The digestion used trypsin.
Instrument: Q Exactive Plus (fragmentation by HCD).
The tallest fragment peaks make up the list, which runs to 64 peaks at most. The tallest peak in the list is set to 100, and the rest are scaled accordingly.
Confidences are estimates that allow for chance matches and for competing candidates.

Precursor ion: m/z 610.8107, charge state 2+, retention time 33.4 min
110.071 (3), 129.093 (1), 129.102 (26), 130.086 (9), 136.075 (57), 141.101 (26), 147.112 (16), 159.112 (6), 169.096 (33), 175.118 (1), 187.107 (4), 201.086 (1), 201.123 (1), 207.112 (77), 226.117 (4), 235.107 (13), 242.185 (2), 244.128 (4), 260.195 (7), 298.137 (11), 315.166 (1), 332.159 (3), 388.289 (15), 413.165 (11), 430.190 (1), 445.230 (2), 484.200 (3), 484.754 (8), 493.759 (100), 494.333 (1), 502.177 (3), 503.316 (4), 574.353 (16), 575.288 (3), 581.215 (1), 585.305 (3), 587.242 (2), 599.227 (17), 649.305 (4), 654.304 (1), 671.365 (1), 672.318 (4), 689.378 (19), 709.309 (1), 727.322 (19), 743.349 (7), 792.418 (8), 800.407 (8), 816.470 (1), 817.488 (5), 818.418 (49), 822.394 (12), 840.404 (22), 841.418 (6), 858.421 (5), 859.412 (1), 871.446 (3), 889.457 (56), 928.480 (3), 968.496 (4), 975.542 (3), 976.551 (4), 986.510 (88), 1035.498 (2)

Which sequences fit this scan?
AYPAEDADKLK
ID confidence: 0.99

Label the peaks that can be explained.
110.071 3 none
129.093 1 none
129.102 26 y1-H2O
130.086 9 y1-NH3
136.075 57 immonium Y
141.101 26 int. PA-CO
147.112 16 y1
159.112 6 none
169.096 33 int. PA
175.118 1 none
187.107 4 none
201.086 1 int. AE
201.123 1 none
207.112 77 a2
226.117 4 none
235.107 13 b2
242.185 2 y2-H2O
244.128 4 int. DK
260.195 7 y2
298.137 11 int. PAE
315.166 1 int. ADK
332.159 3 b3
388.289 15 y3
413.165 11 int. PAED
430.190 1 int. DADK
445.230 2 y8(2+)
484.200 3 int. PAEDA
484.754 8 y9-H2O(2+)
493.759 100 y9(2+)
494.333 1 none
502.177 3 none
503.316 4 y4
574.353 16 y5
575.288 3 y10(2+)
581.215 1 none
585.305 3 none
587.242 2 none
599.227 17 int. PAEDAD
649.305 4 none
654.304 1 none
671.365 1 y6-H2O
672.318 4 none
689.378 19 y6
709.309 1 none
727.322 19 none
743.349 7 none
792.418 8 none
800.407 8 y7-H2O
816.470 1 none
817.488 5 none
818.418 49 y7
822.394 12 none
840.404 22 none
841.418 6 none
858.421 5 none
859.412 1 none
871.446 3 y8-H2O
889.457 56 y8
928.480 3 none
968.496 4 y9-H2O
975.542 3 none
976.551 4 none
986.510 88 y9
1035.498 2 none

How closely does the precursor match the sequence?
The expected m/z is 610.8115, making the error -1.3 ppm.

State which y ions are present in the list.
y1, y2, y3, y4, y5, y6, y7, y8, y9 and y10.

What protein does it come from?
Oxidoreductase, short-chain dehydrogenase/reductase family (VC_1059, Q9KT46), residues 206 to 216.

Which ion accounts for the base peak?
m/z 493.759 is y9(2+): the last 9 residues (PAEDADKLK), charge 2+.